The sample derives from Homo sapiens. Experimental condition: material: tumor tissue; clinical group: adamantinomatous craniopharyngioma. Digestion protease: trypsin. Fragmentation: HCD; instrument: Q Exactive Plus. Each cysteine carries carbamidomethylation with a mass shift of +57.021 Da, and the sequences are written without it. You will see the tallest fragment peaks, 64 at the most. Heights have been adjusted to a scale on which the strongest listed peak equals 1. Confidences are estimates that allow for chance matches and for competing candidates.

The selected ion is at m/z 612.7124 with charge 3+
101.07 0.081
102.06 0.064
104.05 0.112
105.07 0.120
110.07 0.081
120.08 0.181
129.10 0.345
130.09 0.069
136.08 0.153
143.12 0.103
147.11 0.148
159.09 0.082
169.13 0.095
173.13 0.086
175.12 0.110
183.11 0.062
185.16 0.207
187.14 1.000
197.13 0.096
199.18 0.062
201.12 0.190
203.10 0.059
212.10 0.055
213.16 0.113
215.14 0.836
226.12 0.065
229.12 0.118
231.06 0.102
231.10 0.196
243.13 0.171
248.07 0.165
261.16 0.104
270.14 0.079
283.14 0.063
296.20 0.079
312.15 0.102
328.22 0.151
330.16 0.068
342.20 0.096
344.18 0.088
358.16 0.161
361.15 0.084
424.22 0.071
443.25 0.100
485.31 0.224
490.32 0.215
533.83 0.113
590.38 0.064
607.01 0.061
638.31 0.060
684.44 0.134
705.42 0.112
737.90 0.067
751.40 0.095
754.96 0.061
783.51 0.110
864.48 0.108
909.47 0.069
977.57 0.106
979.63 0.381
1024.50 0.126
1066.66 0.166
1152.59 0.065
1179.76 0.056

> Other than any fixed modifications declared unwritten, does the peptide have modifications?
No, none to report.

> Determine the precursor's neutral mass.
From (m/z − 1.00728) × 3 we get 1835.115 Da.

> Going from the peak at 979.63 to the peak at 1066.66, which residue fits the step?
Gap 87.03: serine (S), residue mass 87.03.

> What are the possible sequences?
#1 TIIVTELSPVVAKPQIK 99%

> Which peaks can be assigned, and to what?
* 101.07 = imm(Q)
* 102.06 = imm(E)
* 129.10 = y1-H2O
* 130.09 = y1-NH3
* 147.11 = y1
* 173.13 = internal-VT-CO
* 183.11 = internal-VT-H2O
* 185.16 = internal-IV-CO
* 187.14 = a2
* 197.13 = b2-H2O
* 201.12 = internal-VT
* 203.10 = internal-TE-CO
* 213.16 = internal-IV
* 215.14 = b2
* 226.12 = internal-PQ
* 231.10 = internal-TE
* 243.13 = internal-EL
* 296.20 = internal-PVV
* 312.15 = internal-VTE-H2O
* 328.22 = b3
* 330.16 = internal-VTE
* 344.18 = internal-TEL
* 443.25 = internal-IVTE
* 485.31 = y4
* 490.32 = y9++
* 533.83 = y10++
* 590.38 = y11++
* 684.44 = y6
* 705.42 = y13++
* 754.96 = y14++
* 783.51 = y7
* 979.63 = y9
* 1066.66 = y10

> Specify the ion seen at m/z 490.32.
What appears at m/z 490.32 is y9++, namely the last 9 residues (PVVAKPQIK), charge 2+.

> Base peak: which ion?
The peak at m/z 187.14 is assigned to a2, which represents the first 2 residues (TI), charge 1+, minus CO.